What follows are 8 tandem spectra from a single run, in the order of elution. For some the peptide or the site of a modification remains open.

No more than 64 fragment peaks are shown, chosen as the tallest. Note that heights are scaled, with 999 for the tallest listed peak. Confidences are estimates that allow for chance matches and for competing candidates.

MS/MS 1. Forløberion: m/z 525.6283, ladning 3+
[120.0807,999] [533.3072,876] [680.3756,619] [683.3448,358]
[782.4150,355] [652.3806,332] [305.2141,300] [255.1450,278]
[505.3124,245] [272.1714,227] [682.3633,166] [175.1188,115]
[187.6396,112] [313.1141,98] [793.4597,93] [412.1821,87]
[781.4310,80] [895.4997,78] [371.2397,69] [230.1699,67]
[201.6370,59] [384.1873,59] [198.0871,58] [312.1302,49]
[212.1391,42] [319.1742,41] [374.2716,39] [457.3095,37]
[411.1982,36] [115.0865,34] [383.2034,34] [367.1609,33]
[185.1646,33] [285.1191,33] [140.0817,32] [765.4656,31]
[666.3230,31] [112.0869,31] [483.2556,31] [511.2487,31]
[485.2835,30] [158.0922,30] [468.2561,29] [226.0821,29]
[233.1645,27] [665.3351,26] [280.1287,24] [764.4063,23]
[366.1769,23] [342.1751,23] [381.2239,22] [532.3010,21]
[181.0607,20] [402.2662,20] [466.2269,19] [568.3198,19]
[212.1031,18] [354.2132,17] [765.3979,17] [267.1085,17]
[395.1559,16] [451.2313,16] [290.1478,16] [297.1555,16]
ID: [+304.2071]-PMFIVN[-17.0265]TNVPR
Assignment confidence: likely
Other contenders: [+304.2071]-PMFIVNTN[-17.0265]VPR [unlikely]
The fragments leave the site open.
Matched peaks (first sequence): {"120.0807": "Imm-F", "533.3072": "b2", "680.3756": "b3", "683.3448": "y6", "782.4150": "y7", "652.3806": "a3", "305.2141": "intact tag", "255.1450": "y2-NH3", "505.3124": "a2", "272.1714": "y2", "175.1188": "y1", "313.1141": "int N[-17.0265]TN", "793.4597": "b4", "412.1821": "int VN[-17.0265]TN", "895.4997": "y8", "371.2397": "y3", "374.2716": "a1", "765.4656": "a4", "666.3230": "y6-NH3", "112.0869": "Imm-R-NH3", "485.2835": "y4", "158.0922": "y1-NH3", "468.2561": "y4-NH3", "665.3351": "y6-H2O", "764.4063": "y7-H2O", "342.1751": "y6++", "402.2662": "b1", "568.3198": "y5-H2O", "354.2132": "y3-NH3"}

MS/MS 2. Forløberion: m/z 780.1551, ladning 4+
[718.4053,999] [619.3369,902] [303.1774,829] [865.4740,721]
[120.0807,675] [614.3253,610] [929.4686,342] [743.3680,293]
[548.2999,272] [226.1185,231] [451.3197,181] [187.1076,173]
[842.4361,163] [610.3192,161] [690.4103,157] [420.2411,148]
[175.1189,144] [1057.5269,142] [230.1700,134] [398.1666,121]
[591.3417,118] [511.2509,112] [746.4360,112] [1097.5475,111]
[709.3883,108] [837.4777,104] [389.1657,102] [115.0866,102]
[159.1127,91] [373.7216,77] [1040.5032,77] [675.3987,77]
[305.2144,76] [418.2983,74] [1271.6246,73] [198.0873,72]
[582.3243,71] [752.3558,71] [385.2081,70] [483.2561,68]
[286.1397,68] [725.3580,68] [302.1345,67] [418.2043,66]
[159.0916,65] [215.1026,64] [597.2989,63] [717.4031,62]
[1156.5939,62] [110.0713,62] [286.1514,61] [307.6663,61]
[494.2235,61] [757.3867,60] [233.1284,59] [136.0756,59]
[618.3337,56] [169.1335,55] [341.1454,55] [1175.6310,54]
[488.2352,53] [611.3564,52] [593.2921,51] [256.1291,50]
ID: [+304.2071]-DQAVFPQN[+0.9840]GLVVSSVDVQSVEPVDQR
Assignment confidence: probable
Matched peaks: {"718.4053": "b4", "619.3369": "b3", "303.1774": "y2", "865.4740": "b5", "120.0807": "Imm-F", "614.3253": "y5", "929.4686": "y8", "743.3680": "y6", "548.2999": "b2", "226.1185": "int PQ", "187.1076": "int VS", "842.4361": "y7", "610.3192": "int PQN[+0.9840]GLV", "690.4103": "a4", "420.2411": "b1", "175.1189": "y1", "1057.5269": "y9", "398.1666": "int PQN[+0.9840]G", "591.3417": "a3", "511.2509": "int PQN[+0.9840]GL", "837.4777": "a5", "389.1657": "int SSVD", "159.1127": "int VS-CO", "1040.5032": "y9-NH3", "305.2144": "intact tag", "1271.6246": "y11", "385.2081": "int N[+0.9840]GLV", "286.1397": "int N[+0.9840]GL", "725.3580": "y6-H2O", "302.1345": "int SVD", "418.2043": "y3", "215.1026": "int VD", "597.2989": "y5-NH3", "1156.5939": "y10", "286.1514": "y2-NH3", "307.6663": "y5++", "341.1454": "int PQN[+0.9840]"}

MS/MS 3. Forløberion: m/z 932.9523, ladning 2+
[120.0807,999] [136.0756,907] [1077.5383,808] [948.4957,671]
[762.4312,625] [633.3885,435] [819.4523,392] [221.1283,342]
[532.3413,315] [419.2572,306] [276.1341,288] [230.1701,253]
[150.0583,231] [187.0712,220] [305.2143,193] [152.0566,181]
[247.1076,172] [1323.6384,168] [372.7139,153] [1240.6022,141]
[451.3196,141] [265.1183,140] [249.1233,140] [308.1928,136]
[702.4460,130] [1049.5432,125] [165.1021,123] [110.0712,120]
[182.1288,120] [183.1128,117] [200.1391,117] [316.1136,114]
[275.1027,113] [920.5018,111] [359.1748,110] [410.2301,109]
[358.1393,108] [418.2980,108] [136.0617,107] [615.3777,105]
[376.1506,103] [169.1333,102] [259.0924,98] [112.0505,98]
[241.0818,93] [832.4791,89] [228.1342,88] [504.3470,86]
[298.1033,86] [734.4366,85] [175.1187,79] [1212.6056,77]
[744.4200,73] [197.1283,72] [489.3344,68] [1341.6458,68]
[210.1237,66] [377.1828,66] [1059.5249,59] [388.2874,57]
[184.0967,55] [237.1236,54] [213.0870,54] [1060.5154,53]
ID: [+304.2071]-NLTEGEEYTFQVM
Assignment confidence: confident
Matched peaks: {"120.0807": "Imm-F", "136.0756": "Imm-Y", "1077.5383": "b7", "948.4957": "b6", "762.4312": "b4", "633.3885": "b3", "819.4523": "b5", "532.3413": "b2", "419.2572": "b1", "276.1341": "int FQ", "150.0583": "y1", "187.0712": "int EG", "305.2143": "intact tag", "247.1076": "int YT-H2O", "1323.6384": "b9-H2O", "1240.6022": "b8", "265.1183": "int YT", "249.1233": "y2", "1049.5432": "a7", "200.1391": "int QV-CO", "316.1136": "int EGE", "920.5018": "a6", "359.1748": "y3-H2O", "615.3777": "b3-H2O", "259.0924": "int EE", "241.0818": "int EE-H2O", "228.1342": "int QV", "504.3470": "a2", "298.1033": "int EGE-H2O", "734.4366": "a4", "1212.6056": "a8", "744.4200": "b4-H2O", "1341.6458": "b9", "377.1828": "y3", "1059.5249": "b7-H2O", "237.1236": "int YT-CO", "1060.5154": "b7-NH3"}

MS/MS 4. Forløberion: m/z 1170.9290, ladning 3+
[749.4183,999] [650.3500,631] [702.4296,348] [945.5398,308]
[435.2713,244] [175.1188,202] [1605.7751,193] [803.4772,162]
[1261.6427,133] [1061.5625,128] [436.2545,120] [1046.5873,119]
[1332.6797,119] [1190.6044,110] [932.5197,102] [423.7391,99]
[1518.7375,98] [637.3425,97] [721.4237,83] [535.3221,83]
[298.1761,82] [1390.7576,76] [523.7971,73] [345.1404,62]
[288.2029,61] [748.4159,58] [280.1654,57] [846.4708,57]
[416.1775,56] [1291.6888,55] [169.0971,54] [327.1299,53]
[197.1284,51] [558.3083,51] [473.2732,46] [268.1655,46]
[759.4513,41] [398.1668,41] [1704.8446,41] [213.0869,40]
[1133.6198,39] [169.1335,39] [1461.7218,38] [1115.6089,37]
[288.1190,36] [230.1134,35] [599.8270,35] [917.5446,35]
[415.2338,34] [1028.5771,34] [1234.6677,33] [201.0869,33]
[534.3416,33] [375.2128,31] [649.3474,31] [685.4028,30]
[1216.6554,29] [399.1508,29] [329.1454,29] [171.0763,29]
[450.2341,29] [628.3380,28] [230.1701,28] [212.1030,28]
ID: [+304.2071]-MVDVPVTSTGVQTDAVSGEAAEEETPAVFIR picked at isotope +1
Assignment confidence: confident
Matched peaks: {"749.4183": "b4", "650.3500": "b3", "702.4296": "y6", "945.5398": "b6", "435.2713": "y3", "175.1188": "y1", "1605.7751": "y15", "803.4772": "y7", "1261.6427": "y11", "1061.5625": "y9", "436.2545": "b1", "1046.5873": "b7", "1332.6797": "y12", "1190.6044": "y10", "932.5197": "y8", "1518.7375": "y14", "721.4237": "a4", "535.3221": "b2", "298.1761": "int PVT", "1390.7576": "b11", "345.1404": "int QTD", "288.2029": "y2", "280.1654": "int PVT-H2O", "846.4708": "b5", "416.1775": "int QTDA", "1291.6888": "b10", "169.0971": "int PA", "327.1299": "int QTD-H2O", "197.1284": "int VP", "268.1655": "int PAV", "1704.8446": "y16", "1133.6198": "b8", "169.1335": "int VP-CO", "1461.7218": "y13", "1115.6089": "b8-H2O", "288.1190": "int TDA", "230.1134": "int QT", "917.5446": "a6", "415.2338": "int PAVF", "1028.5771": "b7-H2O", "1234.6677": "b9", "201.0869": "int EA", "534.3416": "y4", "685.4028": "y6-NH3", "1216.6554": "b9-H2O", "329.1454": "int GEAA", "212.1030": "int QT-H2O"}

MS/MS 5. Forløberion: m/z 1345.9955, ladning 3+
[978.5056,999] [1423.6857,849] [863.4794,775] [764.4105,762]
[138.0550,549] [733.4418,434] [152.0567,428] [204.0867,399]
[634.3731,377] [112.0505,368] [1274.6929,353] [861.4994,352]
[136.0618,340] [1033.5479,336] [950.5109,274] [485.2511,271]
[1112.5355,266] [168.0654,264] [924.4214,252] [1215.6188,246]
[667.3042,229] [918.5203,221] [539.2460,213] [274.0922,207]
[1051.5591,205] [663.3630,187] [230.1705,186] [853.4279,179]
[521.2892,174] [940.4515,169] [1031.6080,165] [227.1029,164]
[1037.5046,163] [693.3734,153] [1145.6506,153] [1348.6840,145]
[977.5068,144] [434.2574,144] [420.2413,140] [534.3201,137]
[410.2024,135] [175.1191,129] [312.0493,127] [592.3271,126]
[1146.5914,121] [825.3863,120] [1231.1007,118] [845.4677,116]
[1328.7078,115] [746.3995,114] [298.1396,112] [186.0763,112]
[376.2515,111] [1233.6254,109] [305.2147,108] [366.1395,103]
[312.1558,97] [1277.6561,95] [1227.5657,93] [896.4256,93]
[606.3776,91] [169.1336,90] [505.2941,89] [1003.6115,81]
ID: [+304.2071]-EASTAVSTPEAPEPPSQEQWAIPVDATSPVGDFYR picked at isotope +2
Assignment confidence: confident
Matched peaks: {"1423.6857": "y13", "863.4794": "b6", "764.4105": "b5", "1033.5479": "b8-H2O", "950.5109": "b7", "485.2511": "y3", "1112.5355": "y10", "667.3042": "int PPSQEQ", "539.2460": "int PPSQE", "1051.5591": "b8", "853.4279": "y7", "940.4515": "y8", "693.3734": "b4", "1348.6840": "b11", "434.2574": "b1", "410.2024": "int PPSQ", "175.1191": "y1", "592.3271": "b3", "845.4677": "b6-H2O", "746.3995": "b5-H2O", "298.1396": "int PEA", "305.2147": "intact tag", "312.1558": "int PVD", "1277.6561": "b10", "1227.5657": "y11", "505.2941": "b2"}

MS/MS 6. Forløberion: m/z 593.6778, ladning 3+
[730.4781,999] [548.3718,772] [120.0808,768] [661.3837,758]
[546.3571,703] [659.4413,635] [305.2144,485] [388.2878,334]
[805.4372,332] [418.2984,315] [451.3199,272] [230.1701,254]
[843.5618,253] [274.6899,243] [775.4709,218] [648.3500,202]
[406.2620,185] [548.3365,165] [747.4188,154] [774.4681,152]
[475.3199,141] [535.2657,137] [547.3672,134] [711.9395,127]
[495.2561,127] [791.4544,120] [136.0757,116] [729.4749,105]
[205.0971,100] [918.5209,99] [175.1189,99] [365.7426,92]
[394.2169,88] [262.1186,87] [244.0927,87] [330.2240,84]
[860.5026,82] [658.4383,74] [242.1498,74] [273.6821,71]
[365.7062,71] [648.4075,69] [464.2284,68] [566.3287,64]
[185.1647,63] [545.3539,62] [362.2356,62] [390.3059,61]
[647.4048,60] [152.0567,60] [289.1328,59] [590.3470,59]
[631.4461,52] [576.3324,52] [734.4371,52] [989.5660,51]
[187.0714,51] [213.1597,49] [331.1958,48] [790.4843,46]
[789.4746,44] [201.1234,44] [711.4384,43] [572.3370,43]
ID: [+304.2071]-TPSASGLLVLASAMR picked at isotope +1
Assignment confidence: confident
Matched peaks: {"661.3837": "b4", "305.2144": "intact tag", "805.4372": "b6", "648.3500": "y6", "406.2620": "b1", "747.4188": "y7", "475.3199": "a2", "535.2657": "y5", "918.5209": "b7", "175.1189": "y1", "860.5026": "y8", "464.2284": "y4", "289.1328": "y2-NH3", "590.3470": "b3", "572.3370": "b3-H2O"}

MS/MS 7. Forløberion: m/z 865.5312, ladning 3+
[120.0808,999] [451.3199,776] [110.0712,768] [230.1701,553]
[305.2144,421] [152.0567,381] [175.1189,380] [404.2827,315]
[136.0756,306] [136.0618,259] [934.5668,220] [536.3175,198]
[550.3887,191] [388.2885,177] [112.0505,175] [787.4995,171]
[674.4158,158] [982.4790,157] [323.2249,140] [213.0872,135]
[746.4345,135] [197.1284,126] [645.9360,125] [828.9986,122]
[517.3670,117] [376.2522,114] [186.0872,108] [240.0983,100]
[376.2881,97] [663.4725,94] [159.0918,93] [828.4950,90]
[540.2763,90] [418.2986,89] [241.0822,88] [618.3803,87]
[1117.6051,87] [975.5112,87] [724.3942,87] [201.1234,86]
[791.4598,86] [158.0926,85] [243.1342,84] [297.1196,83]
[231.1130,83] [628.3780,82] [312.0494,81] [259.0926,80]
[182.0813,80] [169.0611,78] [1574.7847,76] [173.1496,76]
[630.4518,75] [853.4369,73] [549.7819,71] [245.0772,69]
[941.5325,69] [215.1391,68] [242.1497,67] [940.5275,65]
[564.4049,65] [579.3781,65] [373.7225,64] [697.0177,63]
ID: [+304.2071]-VILK[+304.2071]LDYSDFQIVK[+304.2071] picked at isotope +1
Assignment confidence: confident
Matched peaks: {"120.0808": "Imm-F", "451.3199": "y1", "305.2144": "intact tag", "404.2827": "b1", "136.0756": "Imm-Y", "550.3887": "y2", "645.9360": "b6++", "828.9986": "b9++ M+1", "517.3670": "b2", "376.2881": "a1", "663.4725": "y3", "828.4950": "b9++", "630.4518": "b3"}

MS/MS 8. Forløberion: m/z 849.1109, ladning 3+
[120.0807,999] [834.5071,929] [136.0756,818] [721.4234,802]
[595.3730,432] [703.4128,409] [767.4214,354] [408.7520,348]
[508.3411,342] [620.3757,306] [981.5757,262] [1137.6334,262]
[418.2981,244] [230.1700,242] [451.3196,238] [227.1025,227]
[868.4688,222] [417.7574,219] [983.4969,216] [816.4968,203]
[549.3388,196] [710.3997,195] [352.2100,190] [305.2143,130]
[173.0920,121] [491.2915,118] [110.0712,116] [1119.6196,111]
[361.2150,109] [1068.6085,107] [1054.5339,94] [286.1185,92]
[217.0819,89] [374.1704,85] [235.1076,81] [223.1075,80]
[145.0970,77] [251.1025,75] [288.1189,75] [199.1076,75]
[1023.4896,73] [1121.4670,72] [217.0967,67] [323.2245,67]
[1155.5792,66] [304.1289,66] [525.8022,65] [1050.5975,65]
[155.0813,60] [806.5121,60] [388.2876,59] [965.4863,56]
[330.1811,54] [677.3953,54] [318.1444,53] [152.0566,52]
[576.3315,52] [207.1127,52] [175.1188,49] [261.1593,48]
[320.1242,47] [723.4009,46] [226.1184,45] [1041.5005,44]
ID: [+304.2071]-LMATLFSSYATADTGDSGK[+304.2071] picked at isotope +1
Assignment confidence: confident
Matched peaks: {"120.0807": "Imm-F", "834.5071": "b5", "136.0756": "Imm-Y", "721.4234": "b4", "595.3730": "y3", "703.4128": "b4-H2O", "767.4214": "y5", "508.3411": "y2", "620.3757": "b3", "981.5757": "b6", "1137.6334": "b8-H2O", "418.2981": "b1", "451.3196": "y1", "868.4688": "y6", "983.4969": "y7", "816.4968": "b5-H2O", "549.3388": "b2", "710.3997": "y4", "305.2143": "intact tag", "173.0920": "int AT", "1068.6085": "b7", "1054.5339": "y8", "217.0819": "int DT", "235.1076": "int FS", "223.1075": "int SY-CO", "145.0970": "int AT-CO", "251.1025": "int SY", "288.1189": "int TAD", "217.0967": "int FS-H2O", "1155.5792": "y9", "1050.5975": "b7-H2O", "155.0813": "int AT-H2O", "806.5121": "a5", "965.4863": "y7-H2O", "207.1127": "int FS-CO", "261.1593": "int LF"}

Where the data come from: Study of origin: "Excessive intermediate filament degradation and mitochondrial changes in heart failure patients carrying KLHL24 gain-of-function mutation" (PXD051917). Taxonomy: Homo sapiens. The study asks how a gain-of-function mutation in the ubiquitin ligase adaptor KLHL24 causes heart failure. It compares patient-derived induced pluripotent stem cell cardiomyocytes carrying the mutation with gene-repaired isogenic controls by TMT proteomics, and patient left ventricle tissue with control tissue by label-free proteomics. Proteolysis was carried out with trypsin. Fragmentation by HCD; spectra measured on Orbitrap Exploris 480.